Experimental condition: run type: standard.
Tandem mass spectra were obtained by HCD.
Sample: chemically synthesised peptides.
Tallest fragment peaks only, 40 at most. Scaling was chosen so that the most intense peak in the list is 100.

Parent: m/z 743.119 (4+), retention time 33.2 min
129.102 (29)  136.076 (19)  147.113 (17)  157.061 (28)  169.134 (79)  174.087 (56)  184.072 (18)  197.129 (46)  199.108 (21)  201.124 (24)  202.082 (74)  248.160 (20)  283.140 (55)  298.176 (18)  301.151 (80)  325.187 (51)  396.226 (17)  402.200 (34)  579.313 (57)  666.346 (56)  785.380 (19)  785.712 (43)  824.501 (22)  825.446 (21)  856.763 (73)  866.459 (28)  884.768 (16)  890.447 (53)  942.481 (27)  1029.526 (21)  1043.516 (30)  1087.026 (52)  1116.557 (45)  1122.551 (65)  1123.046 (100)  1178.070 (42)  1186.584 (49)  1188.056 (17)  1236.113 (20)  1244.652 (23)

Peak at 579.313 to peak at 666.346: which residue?
Subtraction gives 87.033, which matches the residue mass of serine (S) (87.032).

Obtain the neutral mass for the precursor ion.
2968.447 Da, where the mass equals 4 times (m/z − 1.00728).

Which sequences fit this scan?
NSVTPVQASSDSFYNKKSYSISPSFTK
Reliability: 99%
Other contenders: n/a

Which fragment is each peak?
129.102 [y1-H2O] | 136.076 [imm. Y] | 147.113 [y1] | 169.134 [internal PV-CO] | 174.087 [a2] | 184.072 [b2-H2O] | 197.129 [internal PV] | 199.108 [internal TP] | 201.124 [internal VT] | 202.082 [b2] | 248.160 [y2] | 283.140 [b3-H2O] | 298.176 [internal VTP] | 301.151 [b3] | 325.187 [internal PVQ] | 396.226 [internal PVQA] | 402.200 [b4] | 579.313 [y5] | 666.346 [y6] | 856.763 [y23(3+)] | 866.459 [y8] | 890.447 [y24(3+)] | 942.481 [y16(2+)] | 1029.526 [y9] | 1043.516 [y18(2+)] | 1087.026 [y19(2+)] | 1116.557 [y10] | 1122.551 [y20(2+)] | 1123.046 [y20(2+) iso1] | 1178.070 [y21-NH3(2+)] | 1186.584 [y21(2+)] | 1236.113 [y22(2+)] | 1244.652 [y11]

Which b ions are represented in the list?
b2, b3 and b4.

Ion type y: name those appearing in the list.
y1, y2, y5, y6, y8, y9, y10, y11, y16, y18, y19, y20, y21, y22, y23 and y24.